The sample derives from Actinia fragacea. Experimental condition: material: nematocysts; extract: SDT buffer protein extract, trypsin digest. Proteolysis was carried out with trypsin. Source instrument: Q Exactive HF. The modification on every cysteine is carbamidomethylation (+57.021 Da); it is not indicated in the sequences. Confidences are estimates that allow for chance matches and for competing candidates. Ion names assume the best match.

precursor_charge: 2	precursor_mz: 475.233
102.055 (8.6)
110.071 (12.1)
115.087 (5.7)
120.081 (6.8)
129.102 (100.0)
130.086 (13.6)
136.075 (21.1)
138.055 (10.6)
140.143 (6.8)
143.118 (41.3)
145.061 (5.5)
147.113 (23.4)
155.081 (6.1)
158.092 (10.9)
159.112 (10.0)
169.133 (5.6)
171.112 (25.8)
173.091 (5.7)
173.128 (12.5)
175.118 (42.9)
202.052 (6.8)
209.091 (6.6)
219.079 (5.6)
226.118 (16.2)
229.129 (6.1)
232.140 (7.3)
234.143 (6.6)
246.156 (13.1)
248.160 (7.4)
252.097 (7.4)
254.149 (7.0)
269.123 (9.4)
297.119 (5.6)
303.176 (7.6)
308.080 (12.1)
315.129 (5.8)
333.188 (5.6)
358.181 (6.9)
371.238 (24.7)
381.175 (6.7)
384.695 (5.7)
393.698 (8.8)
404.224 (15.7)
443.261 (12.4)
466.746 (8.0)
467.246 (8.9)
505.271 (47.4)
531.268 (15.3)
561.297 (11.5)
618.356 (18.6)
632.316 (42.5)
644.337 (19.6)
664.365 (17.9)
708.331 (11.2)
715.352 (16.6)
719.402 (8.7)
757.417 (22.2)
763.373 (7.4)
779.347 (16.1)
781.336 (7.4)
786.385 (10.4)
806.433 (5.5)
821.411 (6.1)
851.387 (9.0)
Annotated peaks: {"175.118": "y1 +R", "371.238": "y3 +PV", "531.268": "y4 +C", "632.316": "y5 +T", "779.347": "y6 +M[+15.9949]", "171.112": "b2 +VA", "158.092": "y1-NH3", "715.352": "y6-CH4SO", "381.175": "y6-H2O++", "786.385": "y7-CH4SO", "254.149": "b3-CH4SO", "143.118": "a2"}
Peptide: VAM[+15.9949]TCPVR - very strong, 99%
Formula: C38H68N12O12S2
Matched intensity: 29%
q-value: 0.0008
From protein: Heme-binding protein 1 (LOC116293994, A0A6P8HNV5)
Position in protein: 176-183
Neutral mass: 948.451 Da
Stretches of unproven order: V1-A2, P6-V7